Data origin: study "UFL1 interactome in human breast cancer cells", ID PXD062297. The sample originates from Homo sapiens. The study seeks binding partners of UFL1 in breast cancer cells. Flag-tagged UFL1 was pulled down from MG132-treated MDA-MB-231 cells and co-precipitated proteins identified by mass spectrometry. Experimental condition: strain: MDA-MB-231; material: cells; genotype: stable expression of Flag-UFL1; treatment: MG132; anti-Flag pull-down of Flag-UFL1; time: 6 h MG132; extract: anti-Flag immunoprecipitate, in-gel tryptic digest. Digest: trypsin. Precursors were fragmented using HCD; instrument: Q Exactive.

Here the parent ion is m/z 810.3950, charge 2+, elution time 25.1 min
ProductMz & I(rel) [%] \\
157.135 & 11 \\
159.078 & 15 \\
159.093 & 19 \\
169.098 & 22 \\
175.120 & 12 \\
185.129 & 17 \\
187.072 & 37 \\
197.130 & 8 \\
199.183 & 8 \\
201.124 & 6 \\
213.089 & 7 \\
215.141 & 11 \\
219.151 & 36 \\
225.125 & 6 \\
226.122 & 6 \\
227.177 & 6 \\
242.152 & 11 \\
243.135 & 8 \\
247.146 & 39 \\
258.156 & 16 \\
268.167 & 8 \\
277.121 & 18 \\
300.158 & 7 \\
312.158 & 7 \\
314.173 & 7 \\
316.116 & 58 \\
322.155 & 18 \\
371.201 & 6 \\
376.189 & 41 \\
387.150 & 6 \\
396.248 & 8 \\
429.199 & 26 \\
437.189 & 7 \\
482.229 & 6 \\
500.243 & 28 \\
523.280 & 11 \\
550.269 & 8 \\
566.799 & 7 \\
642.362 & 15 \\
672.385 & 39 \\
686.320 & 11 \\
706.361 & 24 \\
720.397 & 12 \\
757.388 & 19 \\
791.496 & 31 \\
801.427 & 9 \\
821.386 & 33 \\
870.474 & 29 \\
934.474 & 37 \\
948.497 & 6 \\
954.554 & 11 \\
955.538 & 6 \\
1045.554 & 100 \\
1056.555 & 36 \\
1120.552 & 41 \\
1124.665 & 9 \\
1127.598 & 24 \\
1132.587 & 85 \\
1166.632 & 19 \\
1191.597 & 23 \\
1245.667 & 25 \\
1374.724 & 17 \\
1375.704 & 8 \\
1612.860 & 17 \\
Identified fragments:
m/z 175.120: y1+
m/z 322.155: y2+
m/z 437.189: y3+
m/z 550.269: y4+
m/z 706.361: y6+
m/z 821.386: y7+
m/z 934.474: y8+
m/z 1120.552: y9+
m/z 1191.597: y10+
m/z 187.072: b2+
m/z 316.116: b3+
m/z 429.199: b4+
m/z 500.243: b5+
m/z 686.320: b6+
m/z 258.156: y2-CH4SO+
m/z 642.362: y6-CH4SO+
m/z 757.388: y7-CH4SO+
m/z 870.474: y8-CH4SO+
m/z 1056.555: y9-CH4SO+
m/z 1127.598: y10-CH4SO+
m/z 482.229: b5-H2O+
m/z 159.078: a2+
m/z 314.173: int. AEL
m/z 159.093: immonium W
Putative peptide: DAELAWIDGVLDM(+15.99)R (0.99)
Modified residues: oxidation on M13; Theoretical neutral mass: 1618.7661 Da; Precursor mass error: +5.8 ppm; Cleavages seen: 11 of 13; Protein match: Cleavage and polyadenylation specificity factor subunit 2 (CPSF2, Q9P2I0); Protein positions: 625-638; Organism: Homo sapiens; Precursor neutral mass: 1618.775 Da